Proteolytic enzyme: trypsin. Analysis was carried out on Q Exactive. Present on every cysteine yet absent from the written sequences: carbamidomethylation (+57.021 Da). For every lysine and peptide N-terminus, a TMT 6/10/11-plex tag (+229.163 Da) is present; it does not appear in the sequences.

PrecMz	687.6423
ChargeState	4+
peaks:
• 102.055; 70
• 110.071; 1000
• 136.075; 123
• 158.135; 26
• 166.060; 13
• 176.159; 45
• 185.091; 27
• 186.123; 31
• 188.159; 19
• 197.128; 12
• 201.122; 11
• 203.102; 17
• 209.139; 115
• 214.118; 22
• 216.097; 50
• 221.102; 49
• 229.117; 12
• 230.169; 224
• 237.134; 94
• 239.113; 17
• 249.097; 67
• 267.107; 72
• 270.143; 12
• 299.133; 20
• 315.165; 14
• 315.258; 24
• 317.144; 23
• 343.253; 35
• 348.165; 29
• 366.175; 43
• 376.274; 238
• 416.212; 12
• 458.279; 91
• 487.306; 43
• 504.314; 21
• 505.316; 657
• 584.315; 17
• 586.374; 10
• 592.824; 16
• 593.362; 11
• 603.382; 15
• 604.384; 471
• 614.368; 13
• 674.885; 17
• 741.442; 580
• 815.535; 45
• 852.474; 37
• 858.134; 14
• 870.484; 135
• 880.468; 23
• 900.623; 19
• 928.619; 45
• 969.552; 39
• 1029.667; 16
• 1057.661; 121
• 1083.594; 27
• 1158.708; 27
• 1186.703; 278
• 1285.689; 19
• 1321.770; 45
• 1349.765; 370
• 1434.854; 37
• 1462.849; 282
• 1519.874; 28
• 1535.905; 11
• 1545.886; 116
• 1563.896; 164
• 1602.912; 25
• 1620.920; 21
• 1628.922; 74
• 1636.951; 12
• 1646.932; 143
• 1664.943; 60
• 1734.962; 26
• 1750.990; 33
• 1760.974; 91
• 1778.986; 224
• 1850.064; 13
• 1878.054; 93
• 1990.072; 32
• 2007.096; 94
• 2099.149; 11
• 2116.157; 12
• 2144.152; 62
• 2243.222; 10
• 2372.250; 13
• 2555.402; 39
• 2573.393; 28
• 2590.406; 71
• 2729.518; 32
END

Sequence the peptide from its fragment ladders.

The uncharged mass of the precursor at m/z 687.6423 (4+) is 2746.540 Da.

y fragments, read from the C-terminus, starting with one water and one proton (19.018):
y1 376.274: +357.256 = K(+229.16)
y2 505.316: +129.042 = E
y3 604.384: +99.068 = V
y4 741.442: +137.058 = H
y5 870.484: +129.042 = E
y6 969.552: +99.068 = V
y7 1083.594: +114.042 = N
y9 1285.689: +202.095 = possibly A + M, or T + T
From the end of the y ladder to the whole peptide (MH+): 1461.86 = a gap, left open

b ladder (N-terminus first), start = proton (1.007):
b1 343.253: +342.246 = L/I with the terminal +229.16
b2 458.279: +115.026 = D
b3 815.535: +357.256 = K(+229.16)
b4 928.619: +113.084 = L/I
b5 1057.661: +129.042 = E
b6 1186.703: +129.042 = E
b7 1349.765: +163.062 = Y
b8 1462.849: +113.084 = L/I
b9 1563.896: +101.047 = T
b10 1664.943: +101.047 = T
b11 1778.986: +114.043 = N
b12 1878.054: +99.068 = V
b13 2007.096: +129.042 = E
b14 2144.152: +137.056 = H
b15 2243.222: +99.070 = V
b16 2372.250: +129.028 = E
Delta mass, final b ion to full peptide (MH+ minus water): 357.29 = K(+229.16)

The peptide matched here is IDKLEEYLTTNVEHVEK; its mass is calculated as 2746.536 Da. The masses do not tell L from I, so that choice is not read from the ladders.

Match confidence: confident
Annotation:
- 102.06: imm(E)
- 110.07: imm(H)
- 136.08: imm(Y)
- 185.09: internal-TT-H2O
- 186.12: internal-NV-CO
- 201.12: internal-VE-CO
- 203.10: internal-TT
- 209.14: internal-HV-CO
- 214.12: internal-NV
- 216.10: internal-TN
- 229.12: internal-VE
- 230.17: intact tag
- 237.13: internal-HV
- 239.11: internal-EH-CO
- 249.10: internal-EH-H2O
- 267.11: internal-EH
- 299.13: internal-TTN-H2O
- 315.17: internal-TNV
- 315.26: a1
- 317.14: internal-TTN
- 343.25: b1
- 348.17: internal-VEH-H2O
- 366.18: internal-VEH
- 376.27: y1
- 416.21: internal-TTNV
- 458.28: b2
- 487.31: y2-H2O
- 505.32: y2
- 584.32: y8-NH3²⁺
- 586.37: y3-H2O
- 592.82: y8²⁺
- 604.38: y3
- 741.44: y4
- 815.54: b3
- 852.47: y5-H2O
- 870.48: y5
- 900.62: a4
- 928.62: b4
- 969.55: y6
- 1029.67: a5
- 1057.66: b5
- 1083.59: y7
- 1158.71: a6
- 1186.70: b6
- 1285.69: y9
- 1321.77: a7
- 1349.77: b7
- 1434.85: a8
- 1462.85: b8
- 1535.91: a9
- 1545.89: b9-H2O
- 1563.90: b9
- 1636.95: a10
- 1646.93: b10-H2O
- 1664.94: b10
- 1750.99: a11
- 1760.97: b11-H2O
- 1778.99: b11
- 1850.06: a12
- 1878.05: b12
- 1990.07: b13-NH3
- 2007.10: b13
- 2116.16: a14
- 2144.15: b14
- 2243.22: b15
- 2372.25: b16